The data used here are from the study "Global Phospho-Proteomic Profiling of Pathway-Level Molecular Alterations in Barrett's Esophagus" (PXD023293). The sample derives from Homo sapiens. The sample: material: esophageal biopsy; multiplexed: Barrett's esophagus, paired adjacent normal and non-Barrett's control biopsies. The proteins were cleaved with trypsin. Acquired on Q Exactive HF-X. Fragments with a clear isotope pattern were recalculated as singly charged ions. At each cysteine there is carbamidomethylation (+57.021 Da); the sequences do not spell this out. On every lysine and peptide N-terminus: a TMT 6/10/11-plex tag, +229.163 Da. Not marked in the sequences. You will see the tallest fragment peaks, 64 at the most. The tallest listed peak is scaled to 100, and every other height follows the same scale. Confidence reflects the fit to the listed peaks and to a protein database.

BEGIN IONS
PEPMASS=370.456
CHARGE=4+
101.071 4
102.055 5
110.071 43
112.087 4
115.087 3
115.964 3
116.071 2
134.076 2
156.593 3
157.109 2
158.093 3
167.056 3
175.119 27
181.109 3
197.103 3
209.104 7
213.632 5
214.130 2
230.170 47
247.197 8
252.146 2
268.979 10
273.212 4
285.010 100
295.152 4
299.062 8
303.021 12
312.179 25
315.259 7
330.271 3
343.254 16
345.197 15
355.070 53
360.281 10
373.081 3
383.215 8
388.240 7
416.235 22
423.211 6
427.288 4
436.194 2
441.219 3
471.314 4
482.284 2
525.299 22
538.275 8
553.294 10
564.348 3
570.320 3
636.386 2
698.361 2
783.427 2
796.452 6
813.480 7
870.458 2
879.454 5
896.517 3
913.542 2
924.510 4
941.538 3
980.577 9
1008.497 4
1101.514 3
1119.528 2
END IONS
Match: LQEGRQPEHR
Confidence: 99%
Lower-ranked matches: none in contention
Modifications: only the fixed ones
Formula: C59[13C]4H104N21[15N]O19
Theoretical neutral mass: 1477.7953 Da
Matched intensity: 40%
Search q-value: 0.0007
Protein: Periplakin (PPL, O60437)
Neutral mass: 1477.795 Da
Order not shown by the fragments: G4-R5
Marked peaks: [(230.170, "intact tag"), (110.071, "imm(H)"), (175.119, "y1"), (312.179, "y2"), (343.254, "b1"), (538.275, "y4"), (813.480, "b5"), (315.259, "a1"), (796.452, "b5-17"), (423.211, "y3-18"), (102.055, "imm(E)"), (879.454, "y7"), (1008.497, "y8"), (924.510, "b6-17"), (295.152, "y2-17"), (112.087, "imm(R-17)"), (101.071, "imm(Q)"), (471.314, "b2"), (941.538, "b6"), (156.593, "y2^2"), (158.093, "y1-17"), (441.219, "y3"), (913.542, "a6"), (1119.528, "y9-17"), (157.109, "y1-18")]